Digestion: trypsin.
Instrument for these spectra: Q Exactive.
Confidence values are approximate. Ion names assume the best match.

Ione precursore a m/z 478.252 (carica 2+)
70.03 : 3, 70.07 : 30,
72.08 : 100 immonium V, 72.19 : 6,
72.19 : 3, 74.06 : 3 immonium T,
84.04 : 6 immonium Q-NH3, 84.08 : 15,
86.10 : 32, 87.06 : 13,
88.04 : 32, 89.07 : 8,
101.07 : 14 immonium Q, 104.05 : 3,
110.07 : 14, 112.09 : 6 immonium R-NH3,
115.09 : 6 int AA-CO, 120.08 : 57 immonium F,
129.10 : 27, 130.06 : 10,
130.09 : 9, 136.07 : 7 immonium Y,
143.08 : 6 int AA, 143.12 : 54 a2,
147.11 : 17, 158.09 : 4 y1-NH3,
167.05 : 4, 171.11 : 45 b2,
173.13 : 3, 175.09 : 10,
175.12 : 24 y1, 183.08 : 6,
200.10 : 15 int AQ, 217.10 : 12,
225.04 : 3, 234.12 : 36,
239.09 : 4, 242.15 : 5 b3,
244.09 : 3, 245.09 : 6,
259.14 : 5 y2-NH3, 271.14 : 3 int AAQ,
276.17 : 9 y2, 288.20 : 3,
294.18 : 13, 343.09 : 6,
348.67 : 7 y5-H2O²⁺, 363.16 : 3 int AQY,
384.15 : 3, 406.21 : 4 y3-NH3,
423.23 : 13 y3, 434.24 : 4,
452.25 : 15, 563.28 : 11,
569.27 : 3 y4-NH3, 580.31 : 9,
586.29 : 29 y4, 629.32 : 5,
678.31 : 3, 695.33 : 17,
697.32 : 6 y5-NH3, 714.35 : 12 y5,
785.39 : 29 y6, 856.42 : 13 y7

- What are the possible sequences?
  {"VAAQYFTR": "near certain"}

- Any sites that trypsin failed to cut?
  No missed cleavages.

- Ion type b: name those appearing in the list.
  b2 and b3.

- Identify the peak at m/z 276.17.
  Peak at m/z 276.17, assigned y2: the last 2 residues (TR), charge 1+.

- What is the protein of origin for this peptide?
  Putative Peptidase M16 (NITMOv2_4603, A0A0K2GJ59), residues 507 to 514.